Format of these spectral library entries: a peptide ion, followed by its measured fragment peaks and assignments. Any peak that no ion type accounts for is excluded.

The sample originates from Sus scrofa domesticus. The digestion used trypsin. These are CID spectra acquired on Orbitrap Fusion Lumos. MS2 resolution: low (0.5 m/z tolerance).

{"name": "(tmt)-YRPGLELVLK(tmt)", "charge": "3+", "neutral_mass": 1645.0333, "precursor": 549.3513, "peak_list": {"473.36": [100, "b6 2+"], "489.33": [96, "y2"], "376.19": [64, "y1"], "579.40": [61, "b8 2+"], "588.49": [59, "y3"], "521.27": [54, "a2"], "635.97": [53, "b9 2+"], "701.28": [51, "y4"], "529.96": [42, "b7 2+"], "543.30": [30, "precursor-H2O 3+"], "377.18": [19, "y1 M+1"], "686.24": [17, "b4-NH3"]}}
How sure: 0.99

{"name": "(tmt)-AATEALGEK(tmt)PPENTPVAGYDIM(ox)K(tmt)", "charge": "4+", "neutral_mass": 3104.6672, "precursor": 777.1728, "peak_list": {"665.24": [100, "b9 2+"], "934.65": [78, "b14 2+"], "619.70": [40, "y9 2+"], "1032.65": [33, "b16 2+"], "523.18": [32, "y2"], "376.33": [30, "y1 or y4 2+"], "971.38": [24, "y6"], "1178.29": [22, "b19 2+"], "755.27": [21, "y16 3+"], "1068.29": [18, "b17 2+"], "1096.46": [16, "b18 2+"], "751.28": [15, "y4"], "925.55": [14, "b14-H2O 2+"], "636.25": [13, "y3"], "843.27": [13, "b7"]}}
How sure: 0.99

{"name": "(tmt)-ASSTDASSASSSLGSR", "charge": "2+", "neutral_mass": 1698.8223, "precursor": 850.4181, "peak_list": {"1009.38": [100, "y11"], "691.28": [97, "b5"], "832.38": [78, "b7-NH3"], "841.32": [43, "precursor-H2O 2+"], "1399.52": [32, "y15"], "762.19": [17, "b6"], "1225.50": [15, "y13"], "1312.47": [15, "y14"], "1007.31": [14, "b9"], "693.44": [13, "y7"], "938.39": [12, "y10"], "1525.55": [9, "b15"]}}
How sure: 0.99